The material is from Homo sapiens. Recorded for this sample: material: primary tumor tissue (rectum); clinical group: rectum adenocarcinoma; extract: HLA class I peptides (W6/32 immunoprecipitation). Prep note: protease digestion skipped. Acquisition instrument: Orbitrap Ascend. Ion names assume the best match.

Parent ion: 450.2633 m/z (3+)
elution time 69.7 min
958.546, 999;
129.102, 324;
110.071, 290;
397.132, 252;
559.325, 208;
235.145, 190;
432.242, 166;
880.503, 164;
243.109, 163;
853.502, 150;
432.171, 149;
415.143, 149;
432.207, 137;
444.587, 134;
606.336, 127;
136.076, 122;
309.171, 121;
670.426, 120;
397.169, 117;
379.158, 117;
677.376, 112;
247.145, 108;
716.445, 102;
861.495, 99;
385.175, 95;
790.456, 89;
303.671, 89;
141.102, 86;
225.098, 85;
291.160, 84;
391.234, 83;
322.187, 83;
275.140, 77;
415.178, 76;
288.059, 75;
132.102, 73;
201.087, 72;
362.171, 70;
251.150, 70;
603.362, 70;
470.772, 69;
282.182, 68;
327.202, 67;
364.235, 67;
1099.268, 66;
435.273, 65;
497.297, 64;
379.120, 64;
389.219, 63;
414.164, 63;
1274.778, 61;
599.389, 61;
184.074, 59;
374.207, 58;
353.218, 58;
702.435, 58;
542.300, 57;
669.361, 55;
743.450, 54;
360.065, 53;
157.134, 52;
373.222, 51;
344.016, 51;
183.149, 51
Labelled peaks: 243.109 -> y2; 235.145 -> y4^2; 606.336 -> y5; 303.671 -> y5^2; 677.376 -> y6; 790.456 -> y7; 861.495 -> y8; 958.546 -> y9; 391.234 -> b3; 559.325 -> b5; 743.450 -> b7; 880.503 -> b8; 497.297 -> b9^2; 225.098 -> y2-H2O; 470.772 -> y9-H2O^2; 275.140 -> b2-NH3; 373.222 -> b3-H2O; 374.207 -> b3-NH3; 542.300 -> b5-NH3; 432.242 -> b8-NH3^2; 444.587 -> p-NH3^3; 251.150 -> HL internal; 282.182 -> PAI internal; 322.187 -> IAH internal; 353.218 -> PAIA internal; 364.235 -> HLI internal; 435.273 -> IAHL internal; 603.362 -> PAIAHL internal; 110.071 -> Imm-H; 136.076 -> Imm-Y
Possible identities: {"KYVPAIAHLIHS": "99%"}
Molecular formula: C64H101N17O15
Precursor error: +1.3 ppm
Species: Homo sapiens
Residues whose order the peaks leave open: K1-V3, H11-S12